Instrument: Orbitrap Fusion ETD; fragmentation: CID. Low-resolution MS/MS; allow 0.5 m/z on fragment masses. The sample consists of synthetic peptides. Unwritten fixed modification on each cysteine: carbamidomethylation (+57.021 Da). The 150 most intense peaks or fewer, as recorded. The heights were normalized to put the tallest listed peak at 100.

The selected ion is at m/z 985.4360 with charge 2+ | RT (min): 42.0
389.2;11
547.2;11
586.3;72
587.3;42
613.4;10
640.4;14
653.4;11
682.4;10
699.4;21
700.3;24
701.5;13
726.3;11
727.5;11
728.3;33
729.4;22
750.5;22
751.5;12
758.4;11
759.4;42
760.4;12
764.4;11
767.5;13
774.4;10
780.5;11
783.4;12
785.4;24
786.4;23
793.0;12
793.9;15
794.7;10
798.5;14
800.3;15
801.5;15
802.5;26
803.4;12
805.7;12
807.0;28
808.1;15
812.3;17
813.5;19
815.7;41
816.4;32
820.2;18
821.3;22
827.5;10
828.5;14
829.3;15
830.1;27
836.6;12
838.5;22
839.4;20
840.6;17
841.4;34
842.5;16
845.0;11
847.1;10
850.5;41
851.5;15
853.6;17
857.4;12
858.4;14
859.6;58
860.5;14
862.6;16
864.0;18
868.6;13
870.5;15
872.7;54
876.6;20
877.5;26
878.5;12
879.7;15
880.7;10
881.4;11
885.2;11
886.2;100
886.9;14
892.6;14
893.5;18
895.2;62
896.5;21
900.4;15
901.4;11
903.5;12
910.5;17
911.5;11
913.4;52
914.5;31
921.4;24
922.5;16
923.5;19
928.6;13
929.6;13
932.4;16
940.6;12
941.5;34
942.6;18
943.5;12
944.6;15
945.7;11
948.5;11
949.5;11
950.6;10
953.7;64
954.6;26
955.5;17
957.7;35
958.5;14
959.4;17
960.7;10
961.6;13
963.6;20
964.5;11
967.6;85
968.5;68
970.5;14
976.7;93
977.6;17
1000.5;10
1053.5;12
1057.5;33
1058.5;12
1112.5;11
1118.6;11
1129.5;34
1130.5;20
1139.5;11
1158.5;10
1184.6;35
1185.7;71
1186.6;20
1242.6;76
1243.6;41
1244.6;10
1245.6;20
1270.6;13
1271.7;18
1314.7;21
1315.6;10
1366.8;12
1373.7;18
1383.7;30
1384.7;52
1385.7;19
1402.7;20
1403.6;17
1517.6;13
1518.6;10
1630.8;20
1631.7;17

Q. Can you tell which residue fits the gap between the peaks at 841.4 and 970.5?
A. Gap of 129.1 observed, consistent with residue mass 129.0 for glutamate (E).

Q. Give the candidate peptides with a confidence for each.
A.
#1 ADFSHNQISEICDLSAY - 0.99

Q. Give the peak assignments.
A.
m/z 728.3: y6
m/z 759.4: b13++
m/z 800.3: b7
m/z 841.4: y7
m/z 842.5: y7 iso1
m/z 859.6: b15++
m/z 892.6: y15++
m/z 913.4: b8
m/z 914.5: b8 iso1
m/z 970.5: y8
m/z 976.7: prec-H2O++
m/z 1000.5: b9
m/z 1057.5: y9
m/z 1058.5: y9 iso1
m/z 1129.5: b10
m/z 1130.5: b10 iso1
m/z 1242.6: b11
m/z 1243.6: b11 iso1
m/z 1402.7: b12
m/z 1403.6: b12 iso1
m/z 1517.6: b13
m/z 1518.6: b13 iso1
m/z 1630.8: b14
m/z 1631.7: b14 iso1